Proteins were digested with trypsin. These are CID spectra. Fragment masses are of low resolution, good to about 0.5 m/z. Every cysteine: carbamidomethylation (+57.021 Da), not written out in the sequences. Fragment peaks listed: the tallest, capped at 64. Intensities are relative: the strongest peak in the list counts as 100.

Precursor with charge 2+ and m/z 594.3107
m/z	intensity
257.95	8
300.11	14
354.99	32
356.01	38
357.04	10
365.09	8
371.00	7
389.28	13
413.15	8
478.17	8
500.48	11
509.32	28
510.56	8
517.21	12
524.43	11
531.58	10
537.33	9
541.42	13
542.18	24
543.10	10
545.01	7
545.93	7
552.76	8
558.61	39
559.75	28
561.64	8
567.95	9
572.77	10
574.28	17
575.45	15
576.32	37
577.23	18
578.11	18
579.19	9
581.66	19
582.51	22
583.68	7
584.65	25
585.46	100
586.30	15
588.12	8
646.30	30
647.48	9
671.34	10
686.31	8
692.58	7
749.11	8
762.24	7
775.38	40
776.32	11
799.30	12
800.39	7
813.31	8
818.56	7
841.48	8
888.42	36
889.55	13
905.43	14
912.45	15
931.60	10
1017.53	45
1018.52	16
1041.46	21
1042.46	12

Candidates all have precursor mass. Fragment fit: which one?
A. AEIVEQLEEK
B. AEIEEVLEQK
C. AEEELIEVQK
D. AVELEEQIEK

D: AVELEEQIEK. Compare the matched b and y ions: 7 for A, 4 for B, 3 for C and 15 for D.

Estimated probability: 99%
Assignments: [(300.11, "b3"), (389.28, "y3"), (413.15, "b4"), (509.32, "y8^2+"), (517.21, "y4"), (542.18, "b5"), (543.10, "b5 isotope"), (558.61, "y9^2+"), (585.46, "precursor-H2O^2+"), (646.30, "y5"), (647.48, "y5 isotope"), (671.34, "b6"), (775.38, "y6"), (776.32, "y6 isotope"), (799.30, "b7"), (800.39, "b7 isotope"), (888.42, "y7"), (889.55, "y7 isotope"), (912.45, "b8"), (1017.53, "y8"), (1018.52, "y8 isotope"), (1041.46, "b9"), (1042.46, "b9 isotope")]